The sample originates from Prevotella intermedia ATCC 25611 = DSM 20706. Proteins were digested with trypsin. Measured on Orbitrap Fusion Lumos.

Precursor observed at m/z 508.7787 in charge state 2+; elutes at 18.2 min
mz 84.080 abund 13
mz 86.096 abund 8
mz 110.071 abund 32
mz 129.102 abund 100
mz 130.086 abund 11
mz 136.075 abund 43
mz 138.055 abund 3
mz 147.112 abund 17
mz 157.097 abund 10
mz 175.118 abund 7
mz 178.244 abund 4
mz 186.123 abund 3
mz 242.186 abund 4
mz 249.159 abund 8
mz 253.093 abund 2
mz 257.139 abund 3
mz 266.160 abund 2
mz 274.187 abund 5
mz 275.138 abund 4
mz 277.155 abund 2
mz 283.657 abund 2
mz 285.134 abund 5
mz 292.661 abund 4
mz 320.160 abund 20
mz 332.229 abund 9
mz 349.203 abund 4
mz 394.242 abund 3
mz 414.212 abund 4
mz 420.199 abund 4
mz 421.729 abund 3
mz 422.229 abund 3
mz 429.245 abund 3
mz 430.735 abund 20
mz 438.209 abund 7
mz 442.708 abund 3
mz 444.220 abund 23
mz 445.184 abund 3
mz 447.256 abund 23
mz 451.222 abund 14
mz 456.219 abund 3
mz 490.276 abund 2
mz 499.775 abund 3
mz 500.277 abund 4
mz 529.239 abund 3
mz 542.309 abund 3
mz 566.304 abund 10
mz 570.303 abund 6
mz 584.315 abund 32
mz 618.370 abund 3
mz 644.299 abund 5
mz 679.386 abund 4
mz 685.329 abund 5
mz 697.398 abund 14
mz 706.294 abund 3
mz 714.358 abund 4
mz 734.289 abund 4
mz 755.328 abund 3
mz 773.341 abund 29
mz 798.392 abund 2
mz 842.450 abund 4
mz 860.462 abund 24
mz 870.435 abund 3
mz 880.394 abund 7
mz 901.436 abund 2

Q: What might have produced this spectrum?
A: GVYIHN(+0.98)GKK, probability 0.99

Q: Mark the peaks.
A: Imm-K-NH3 at 84.080, Imm-L/I at 86.096, Imm-H at 110.071, a2 at 129.102, y1-NH3 at 130.086, Imm-Y at 136.075, y1 at 147.112, b2 at 157.097, internal GK at 186.123, internal YI-CO at 249.159, internal HN(+0.98) at 253.093, internal YI at 277.155, y5++ at 292.661, b3 at 320.160, y3 at 332.229, y6++ at 349.203, internal YIH at 414.212, y4-H2O at 429.245, y7++ at 430.735, internal HN(+0.98)GK at 438.209, y4 at 447.256, parent-H2O++ at 499.775, parent-H2O++ isotope at 500.277, internal YIHN(+0.98) at 529.239, a5 at 542.309, b5 at 570.303, y5 at 584.315, b6 at 685.329, y6 at 697.398, y7 at 860.462

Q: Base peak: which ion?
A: The peak at m/z 129.102 is a2: the first 2 residues (GV), charge 1+, minus CO.